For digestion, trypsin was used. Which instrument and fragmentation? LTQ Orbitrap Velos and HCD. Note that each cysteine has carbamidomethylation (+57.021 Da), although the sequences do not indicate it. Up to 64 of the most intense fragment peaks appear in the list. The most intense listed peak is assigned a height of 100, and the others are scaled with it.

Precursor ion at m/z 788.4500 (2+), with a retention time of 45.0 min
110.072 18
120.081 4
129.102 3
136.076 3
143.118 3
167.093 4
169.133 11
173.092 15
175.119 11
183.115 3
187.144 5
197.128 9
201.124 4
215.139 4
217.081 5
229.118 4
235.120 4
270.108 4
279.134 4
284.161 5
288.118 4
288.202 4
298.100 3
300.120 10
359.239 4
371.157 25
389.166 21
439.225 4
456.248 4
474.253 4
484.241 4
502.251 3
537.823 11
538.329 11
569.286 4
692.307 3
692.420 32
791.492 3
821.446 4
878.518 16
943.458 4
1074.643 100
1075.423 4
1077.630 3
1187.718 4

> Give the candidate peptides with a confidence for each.
ATDTLPVSVPHVIAR [0.99]

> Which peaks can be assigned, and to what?
175.119 is y1; 359.239 is y3; 692.420 is y6; 791.492 is y7; 878.518 is y8; 1074.643 is y10; 537.823 is y10(2+); 1187.718 is y11; 173.092 is b2; 288.118 is b3; 389.166 is b4; 502.251 is b5; 270.108 is b3-18; 371.157 is b4-18; 484.241 is b5-18; 474.253 is a5; 169.133 is PV-28 internal; 187.144 is TL-28 internal; 197.128 is PV internal; 215.139 is TL internal; 217.081 is TD internal; 235.120 is PH internal; 284.161 is PVS internal; 110.072 is H immonium; 538.329 is y10(2+) 13C

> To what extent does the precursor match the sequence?
Error +4.7 ppm vs. calculated m/z 788.4463.

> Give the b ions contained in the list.
b2, b3, b4 and b5.

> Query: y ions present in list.
y1, y3, y6, y7, y8, y10 and y11.

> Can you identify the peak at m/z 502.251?
The ion b5 accounts for m/z 502.251: the first 5 residues (ATDTL), charge 1+.